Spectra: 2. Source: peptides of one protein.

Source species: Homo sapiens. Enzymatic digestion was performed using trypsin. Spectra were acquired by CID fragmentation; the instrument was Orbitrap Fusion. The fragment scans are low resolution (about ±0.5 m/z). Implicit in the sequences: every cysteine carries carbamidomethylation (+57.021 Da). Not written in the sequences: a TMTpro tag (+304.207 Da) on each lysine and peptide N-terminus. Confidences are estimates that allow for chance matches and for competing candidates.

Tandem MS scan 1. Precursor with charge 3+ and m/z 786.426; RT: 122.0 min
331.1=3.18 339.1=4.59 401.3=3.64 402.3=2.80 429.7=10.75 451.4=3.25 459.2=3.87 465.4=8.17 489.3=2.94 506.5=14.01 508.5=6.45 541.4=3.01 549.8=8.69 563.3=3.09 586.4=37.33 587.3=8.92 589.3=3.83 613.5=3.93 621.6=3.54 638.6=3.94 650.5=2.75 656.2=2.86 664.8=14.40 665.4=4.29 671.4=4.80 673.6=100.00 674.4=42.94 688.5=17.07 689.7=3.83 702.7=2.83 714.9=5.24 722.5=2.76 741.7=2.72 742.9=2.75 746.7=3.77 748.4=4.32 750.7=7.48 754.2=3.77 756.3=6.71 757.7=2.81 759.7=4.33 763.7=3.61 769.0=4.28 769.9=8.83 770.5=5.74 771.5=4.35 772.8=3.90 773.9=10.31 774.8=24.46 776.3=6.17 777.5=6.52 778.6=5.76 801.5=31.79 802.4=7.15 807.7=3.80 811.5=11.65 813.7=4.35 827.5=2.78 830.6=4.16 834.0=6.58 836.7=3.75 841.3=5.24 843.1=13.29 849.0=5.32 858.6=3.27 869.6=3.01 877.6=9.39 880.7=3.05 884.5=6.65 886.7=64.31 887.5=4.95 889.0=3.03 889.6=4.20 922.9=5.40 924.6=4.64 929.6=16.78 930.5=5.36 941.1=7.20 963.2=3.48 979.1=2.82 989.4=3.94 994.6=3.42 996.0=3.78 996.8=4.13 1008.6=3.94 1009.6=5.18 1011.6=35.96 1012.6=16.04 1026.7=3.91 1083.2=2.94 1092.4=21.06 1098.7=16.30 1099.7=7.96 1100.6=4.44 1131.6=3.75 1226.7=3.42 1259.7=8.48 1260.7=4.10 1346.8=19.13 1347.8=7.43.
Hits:
  GLNVIGASDQSPLQSPSNLR [confident]
Matched peaks: {"y4+": 489.3, "y5+": 586.4, "y9+": 1011.6, "y9++": 506.5, "y10+": 1098.7, "y10++": 549.8, "y11+": 1226.7, "y13++": 714.9, "b3+": 589.3, "b4+": 688.5, "b6+": 858.6, "b6++": 429.7, "b7+": 929.6, "b7++": 465.4, "b9+": 1131.6, "b10+": 1259.7, "b11+": 1346.8, "b14++": 843.1, "b15++": 886.7, "b19++": 1092.4, "y9-NH3+": 994.6, "b15-H2O++": 877.6, "y6+ or b11++": 673.6, "y15-H2O++ or b13-H2O++": 769.9, "b5+ or y7+": 801.5, "y5+ iso1": 587.3, "b4+ iso1": 689.7, "b7+ iso1": 930.5, "y9+ iso1": 1012.6, "y10+ iso1": 1099.7, "b10+ iso1": 1260.7, "b11+ iso1": 1347.8}

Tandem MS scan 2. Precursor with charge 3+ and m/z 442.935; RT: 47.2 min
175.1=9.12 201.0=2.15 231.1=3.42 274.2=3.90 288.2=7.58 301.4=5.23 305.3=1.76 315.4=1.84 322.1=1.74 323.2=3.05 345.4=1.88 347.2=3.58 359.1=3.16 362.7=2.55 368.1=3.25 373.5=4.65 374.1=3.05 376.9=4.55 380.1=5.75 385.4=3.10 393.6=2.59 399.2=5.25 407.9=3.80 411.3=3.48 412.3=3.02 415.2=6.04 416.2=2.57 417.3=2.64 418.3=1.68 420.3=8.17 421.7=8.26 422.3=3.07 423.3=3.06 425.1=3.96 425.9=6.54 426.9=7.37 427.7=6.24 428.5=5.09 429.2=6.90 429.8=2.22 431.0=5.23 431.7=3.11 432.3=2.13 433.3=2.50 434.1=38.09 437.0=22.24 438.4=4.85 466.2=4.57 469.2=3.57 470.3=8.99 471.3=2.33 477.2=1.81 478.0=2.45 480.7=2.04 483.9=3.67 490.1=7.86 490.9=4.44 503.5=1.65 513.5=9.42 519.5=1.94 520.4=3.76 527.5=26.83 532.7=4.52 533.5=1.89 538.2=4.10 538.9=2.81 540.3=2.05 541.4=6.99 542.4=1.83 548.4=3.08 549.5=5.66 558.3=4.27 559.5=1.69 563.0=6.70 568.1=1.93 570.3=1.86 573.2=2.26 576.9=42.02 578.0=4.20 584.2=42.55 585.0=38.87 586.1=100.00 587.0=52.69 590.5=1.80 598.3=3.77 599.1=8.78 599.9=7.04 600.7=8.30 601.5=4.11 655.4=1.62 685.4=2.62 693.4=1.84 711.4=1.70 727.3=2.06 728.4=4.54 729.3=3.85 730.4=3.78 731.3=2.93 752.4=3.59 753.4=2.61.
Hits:
  RNPNAPVVR [confident]
Matched peaks: {"y1+": 175.1, "y2+": 274.2, "y4+": 470.3, "y5+": 541.4, "y7+": 752.4, "y8++": 434.1, "b7++": 527.5, "b8++": 576.9, "b5-H2O++": 420.3, "precursor-H2O+++": 437.0, "y4+ iso1": 471.3, "y5+ iso1": 542.4}

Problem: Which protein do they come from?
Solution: Pleckstrin homology domain-containing family A member 5 (PLEKHA5, Q9HAU0).

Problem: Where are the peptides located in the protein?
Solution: RNPNAPVVR (164-172), GLNVIGASDQSPLQSPSNLR (923-942).

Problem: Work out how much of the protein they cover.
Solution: covered=29; length=1116 residues; coverage=3%